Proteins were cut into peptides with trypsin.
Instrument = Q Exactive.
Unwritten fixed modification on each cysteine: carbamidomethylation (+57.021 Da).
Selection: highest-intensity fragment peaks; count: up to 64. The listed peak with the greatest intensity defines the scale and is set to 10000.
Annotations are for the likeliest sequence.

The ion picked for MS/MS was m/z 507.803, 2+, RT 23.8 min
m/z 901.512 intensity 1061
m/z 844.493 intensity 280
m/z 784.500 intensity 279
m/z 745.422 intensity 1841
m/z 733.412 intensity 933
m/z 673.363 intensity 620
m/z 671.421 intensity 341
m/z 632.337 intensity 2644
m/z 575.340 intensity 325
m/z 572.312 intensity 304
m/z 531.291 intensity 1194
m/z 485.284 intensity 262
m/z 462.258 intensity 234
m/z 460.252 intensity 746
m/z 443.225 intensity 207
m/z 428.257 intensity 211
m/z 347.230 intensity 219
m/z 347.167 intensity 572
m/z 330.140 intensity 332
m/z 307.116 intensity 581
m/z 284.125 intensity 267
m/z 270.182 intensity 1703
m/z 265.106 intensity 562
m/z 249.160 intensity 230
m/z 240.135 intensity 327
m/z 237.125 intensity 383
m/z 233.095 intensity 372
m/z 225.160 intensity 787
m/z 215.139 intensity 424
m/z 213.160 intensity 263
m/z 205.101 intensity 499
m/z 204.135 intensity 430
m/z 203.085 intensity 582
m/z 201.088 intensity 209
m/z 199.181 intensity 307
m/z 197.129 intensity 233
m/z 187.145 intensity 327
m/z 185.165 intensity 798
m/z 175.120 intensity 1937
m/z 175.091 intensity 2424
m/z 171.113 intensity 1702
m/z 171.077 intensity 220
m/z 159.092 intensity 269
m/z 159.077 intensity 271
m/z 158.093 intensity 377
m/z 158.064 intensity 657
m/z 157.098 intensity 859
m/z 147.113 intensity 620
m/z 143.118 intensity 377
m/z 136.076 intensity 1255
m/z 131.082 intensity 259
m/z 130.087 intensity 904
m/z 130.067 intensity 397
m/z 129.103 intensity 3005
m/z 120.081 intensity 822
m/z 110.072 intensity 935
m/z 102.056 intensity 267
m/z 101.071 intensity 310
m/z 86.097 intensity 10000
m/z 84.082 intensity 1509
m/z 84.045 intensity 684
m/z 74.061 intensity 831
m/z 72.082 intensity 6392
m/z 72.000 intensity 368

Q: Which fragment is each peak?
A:
| m/z | ion |
|---|---|
| 175.12 | y1+ |
| 347.17 | y3+ |
| 460.25 | y4+ |
| 531.29 | y5+ |
| 632.34 | y6+ |
| 745.42 | y7+ |
| 844.49 | y8+ |
| 901.51 | y9+ |
| 171.11 | b2+ |
| 270.18 | b3+ |
| 158.09 | y1-NH3+ |
| 330.14 | y3-NH3+ |
| 443.23 | y4-NH3+ |
| 143.12 | a2+ |
| 129.10 | int GV-CO |
| 157.10 | int GV |
| 185.17 | int VL-CO |
| 187.15 | int LT-CO |
| 197.13 | int LT-H2O |
| 213.16 | int VL |
| 215.14 | int LT |
| 72.08 | immonium V |
| 74.06 | immonium T |
| 86.10 | immonium L/I |

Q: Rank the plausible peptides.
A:
- IGVLTALGDR, 0.99

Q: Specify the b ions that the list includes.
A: b2 and b3.

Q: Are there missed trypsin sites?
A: The peptide contains none.

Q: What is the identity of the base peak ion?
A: The annotation at m/z 86.097 is immonium L/I, which stands for the immonium ion of leucine or isoleucine.